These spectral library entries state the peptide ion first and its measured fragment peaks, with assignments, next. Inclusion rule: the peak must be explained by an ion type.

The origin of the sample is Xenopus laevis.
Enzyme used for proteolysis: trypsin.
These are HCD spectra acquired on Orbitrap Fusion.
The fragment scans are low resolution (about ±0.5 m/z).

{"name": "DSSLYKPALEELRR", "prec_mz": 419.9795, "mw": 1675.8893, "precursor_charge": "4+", "peaks": [[135.98, 213, "Imm-Y"], [175.06, 367, "y1"], [203.00, 53, "b2"], [222.71, 67, "y3^2"], [271.94, 53, "b3-18"], [408.39, 109, "y6^2"], [443.89, 192, "y7^2"], [492.37, 999, "y8^2"], [556.33, 217, "y9^2 or y4-17"], [637.87, 128, "y10^2"], [815.38, 31, "y6"], [816.34, 20, "y6 iso1"], [983.46, 16, "y8"]]}
Reliability: 99%

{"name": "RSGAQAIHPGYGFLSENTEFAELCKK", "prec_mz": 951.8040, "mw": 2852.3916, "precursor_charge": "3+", "peaks": [[129.01, 394, "a1 or y1-18"], [216.06, 165, "a2"], [243.99, 395, "b2"], [378.18, 324, "y3"], [411.18, 274, "b8^2"], [598.44, 277, "b12^2"], [671.59, 264, "b13^2"], [684.28, 471, "b7"], [728.32, 367, "b14^2"], [762.99, 286, "b15-18^2"], [772.11, 329, "b15^2"], [821.32, 999, "b8"], [822.41, 541, "b8 iso1"], [838.34, 151, "y7"], [1008.93, 294, "b19^2"], [1017.18, 894, "y18^2"], [1117.97, 203, "b21^2"], [1182.21, 507, "b22^2"], [1238.83, 162, "b23^2"], [1289.88, 118, "b24^2"], [1311.51, 169, "y11"], [1398.55, 266, "y12"], [1399.73, 258, "y12 iso1"]]}
Reliability: 99%